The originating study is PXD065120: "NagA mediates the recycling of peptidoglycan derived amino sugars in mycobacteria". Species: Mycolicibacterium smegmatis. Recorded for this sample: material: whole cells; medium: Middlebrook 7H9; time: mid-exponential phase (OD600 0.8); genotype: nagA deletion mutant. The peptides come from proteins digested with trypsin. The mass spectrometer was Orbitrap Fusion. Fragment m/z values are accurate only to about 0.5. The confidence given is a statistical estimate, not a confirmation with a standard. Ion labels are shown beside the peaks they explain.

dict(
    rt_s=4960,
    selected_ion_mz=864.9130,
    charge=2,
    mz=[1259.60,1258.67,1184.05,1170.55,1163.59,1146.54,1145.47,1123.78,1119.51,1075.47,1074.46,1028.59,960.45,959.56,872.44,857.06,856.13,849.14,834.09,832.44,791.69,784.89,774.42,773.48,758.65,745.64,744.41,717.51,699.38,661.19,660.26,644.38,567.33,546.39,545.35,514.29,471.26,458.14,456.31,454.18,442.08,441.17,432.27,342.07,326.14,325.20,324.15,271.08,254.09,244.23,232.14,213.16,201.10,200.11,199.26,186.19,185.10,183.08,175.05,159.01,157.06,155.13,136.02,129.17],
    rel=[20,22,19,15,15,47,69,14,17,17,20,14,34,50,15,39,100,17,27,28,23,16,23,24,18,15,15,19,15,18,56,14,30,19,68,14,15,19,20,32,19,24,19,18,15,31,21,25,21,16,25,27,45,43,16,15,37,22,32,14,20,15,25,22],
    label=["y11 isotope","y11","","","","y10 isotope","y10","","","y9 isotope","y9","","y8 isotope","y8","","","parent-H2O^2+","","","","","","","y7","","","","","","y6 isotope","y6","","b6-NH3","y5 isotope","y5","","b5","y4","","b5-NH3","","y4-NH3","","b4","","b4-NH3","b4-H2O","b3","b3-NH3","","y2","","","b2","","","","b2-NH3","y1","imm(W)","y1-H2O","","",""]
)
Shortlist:
  QAAAELADWIDSPEGR, 99%
PTMs: none; Formula: C74H113N21O27; Calculated monoisotopic mass: 1727.8115 Da; Error: -0.0 ppm; Bonds covered: 13 of 15; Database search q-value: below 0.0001; Order taken from the database: Q1-A2, P13-E14